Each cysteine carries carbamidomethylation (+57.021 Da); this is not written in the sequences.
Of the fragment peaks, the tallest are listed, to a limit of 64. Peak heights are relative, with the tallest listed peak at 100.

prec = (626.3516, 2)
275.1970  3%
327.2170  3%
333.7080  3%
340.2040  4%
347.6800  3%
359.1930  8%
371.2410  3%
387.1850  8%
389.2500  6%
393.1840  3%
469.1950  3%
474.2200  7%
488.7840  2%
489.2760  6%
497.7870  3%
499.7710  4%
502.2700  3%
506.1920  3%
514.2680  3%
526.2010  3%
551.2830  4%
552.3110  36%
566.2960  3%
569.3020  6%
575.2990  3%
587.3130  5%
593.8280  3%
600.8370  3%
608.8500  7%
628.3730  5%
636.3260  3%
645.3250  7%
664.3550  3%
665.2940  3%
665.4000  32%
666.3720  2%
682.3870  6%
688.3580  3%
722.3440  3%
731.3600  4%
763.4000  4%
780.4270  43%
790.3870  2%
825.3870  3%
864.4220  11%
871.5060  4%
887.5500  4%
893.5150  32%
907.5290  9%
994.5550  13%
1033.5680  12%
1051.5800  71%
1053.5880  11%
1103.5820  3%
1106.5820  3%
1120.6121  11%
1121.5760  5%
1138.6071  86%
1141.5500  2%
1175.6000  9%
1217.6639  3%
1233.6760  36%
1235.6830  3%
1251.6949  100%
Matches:
- LSGTLDLYNKK (very high)
PTMs: none | Chemical formula: C56H94N14O18 | Monoisotopic mass: 1250.6871 Da | Error: +1.3 ppm | Explained intensity: 71% | Backbone bonds with an ion: 8 of 10 | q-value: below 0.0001 | Protein: SusC/RagA family TonB-linked outer membrane protein (BKM63_11210, A0A1J7BU03) | Observed mass: 1250.689 Da | Order taken from the database: N9-K11
Ion assignments: 389.2500 (y3) | 552.3110 (y4) | 665.4000 (y5) | 780.4270 (y6) | 893.5150 (y7) | 994.5550 (y8) | 497.7870 (y8 2+) | 1051.5800 (y9) | 1138.6071 (y10) | 359.1930 (b4) | 587.3130 (b6) | 371.2410 (y3-H2O) | 763.4000 (y6-NH3) | 488.7840 (y8-H2O 2+) | 489.2760 (y8-NH3 2+) | 1033.5680 (y9-H2O) | 1120.6121 (y10-H2O) | 1121.5760 (y10-NH3) | 569.3020 (b6-H2O) | 682.3870 (b7-H2O) | 1251.6949 (precursor) | 387.1850 (GTLD internal)

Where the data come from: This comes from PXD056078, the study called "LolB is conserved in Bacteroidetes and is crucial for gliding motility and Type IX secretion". The material is from Flavobacterium johnsoniae. Proteolytic enzyme: trypsin. MS/MS acquired on timsTOF Pro.